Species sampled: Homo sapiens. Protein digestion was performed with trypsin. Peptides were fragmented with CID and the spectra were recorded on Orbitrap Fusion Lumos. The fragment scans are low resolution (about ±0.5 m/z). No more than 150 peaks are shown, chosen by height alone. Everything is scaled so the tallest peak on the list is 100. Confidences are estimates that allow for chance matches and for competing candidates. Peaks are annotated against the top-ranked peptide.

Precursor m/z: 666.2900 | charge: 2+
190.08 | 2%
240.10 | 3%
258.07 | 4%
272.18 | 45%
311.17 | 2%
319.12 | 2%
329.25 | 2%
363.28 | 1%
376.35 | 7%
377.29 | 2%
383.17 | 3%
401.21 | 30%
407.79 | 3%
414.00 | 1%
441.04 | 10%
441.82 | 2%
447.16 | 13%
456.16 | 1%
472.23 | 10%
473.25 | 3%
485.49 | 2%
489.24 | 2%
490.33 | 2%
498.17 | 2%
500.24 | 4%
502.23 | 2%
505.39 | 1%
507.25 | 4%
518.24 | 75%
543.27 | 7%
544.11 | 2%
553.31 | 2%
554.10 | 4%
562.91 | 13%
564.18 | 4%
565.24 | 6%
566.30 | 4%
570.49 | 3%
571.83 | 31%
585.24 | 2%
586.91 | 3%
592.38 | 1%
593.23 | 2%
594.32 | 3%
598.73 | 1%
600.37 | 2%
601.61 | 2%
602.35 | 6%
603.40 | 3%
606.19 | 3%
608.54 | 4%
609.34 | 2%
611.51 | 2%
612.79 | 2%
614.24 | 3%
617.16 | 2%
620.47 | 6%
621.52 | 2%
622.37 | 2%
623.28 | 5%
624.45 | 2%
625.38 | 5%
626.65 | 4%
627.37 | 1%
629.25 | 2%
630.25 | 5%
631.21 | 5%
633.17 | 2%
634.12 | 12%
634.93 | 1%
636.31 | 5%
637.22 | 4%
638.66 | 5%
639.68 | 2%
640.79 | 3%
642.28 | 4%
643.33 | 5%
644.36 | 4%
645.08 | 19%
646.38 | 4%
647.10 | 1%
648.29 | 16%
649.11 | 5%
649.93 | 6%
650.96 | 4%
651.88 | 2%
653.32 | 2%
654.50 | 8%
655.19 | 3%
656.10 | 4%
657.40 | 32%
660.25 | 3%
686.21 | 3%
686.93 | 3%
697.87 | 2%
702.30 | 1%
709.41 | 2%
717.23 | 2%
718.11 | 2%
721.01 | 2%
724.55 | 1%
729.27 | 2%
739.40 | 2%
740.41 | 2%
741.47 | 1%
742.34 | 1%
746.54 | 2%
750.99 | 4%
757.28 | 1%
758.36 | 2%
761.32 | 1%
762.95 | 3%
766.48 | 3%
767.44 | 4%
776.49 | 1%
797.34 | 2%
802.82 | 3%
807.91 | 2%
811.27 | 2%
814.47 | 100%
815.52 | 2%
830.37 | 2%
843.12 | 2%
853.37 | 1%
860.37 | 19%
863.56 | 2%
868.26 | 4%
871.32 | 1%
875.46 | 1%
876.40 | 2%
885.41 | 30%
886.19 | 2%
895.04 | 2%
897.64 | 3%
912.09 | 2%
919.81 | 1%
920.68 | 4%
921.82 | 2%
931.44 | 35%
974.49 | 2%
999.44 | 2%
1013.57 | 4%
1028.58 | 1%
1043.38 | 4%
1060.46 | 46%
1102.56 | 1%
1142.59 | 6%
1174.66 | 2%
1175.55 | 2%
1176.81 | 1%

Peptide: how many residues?
Residue count: 11.

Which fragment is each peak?
272.18 is y2 +PR, 401.21 is y3 +E, 472.23 is y4 +A, 814.47 is y7 +PNM, 885.41 is y8 +A, 1013.57 is y9 +Q, 1142.59 is y10 +E, 571.83 is y10++, 319.12 is b2 +[Acetyl]-M[Oxidation]E, 447.16 is b3 +Q, 518.24 is b4 +A, 860.37 is b7 +PNM, 931.44 is b8 +A, 1060.46 is b9 +E, 562.91 is y10-H2O++, 500.24 is b4-H2O, 1043.38 is b9-NH3, 657.40 is p-H2O++, 473.25 is y4 isotope, 815.52 is y7 isotope

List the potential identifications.
[Acetyl]-M[Oxidation]EQAPNMAEPR
ID confidence: 99%

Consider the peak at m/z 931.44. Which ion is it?
The annotation at m/z 931.44 is b8, which stands for the first 8 residues (MEQAPNMA), charge 1+.

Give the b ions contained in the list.
b2, b3, b4, b7, b8 and b9.

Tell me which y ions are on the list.
y2, y3, y4, y7, y8, y9 and y10.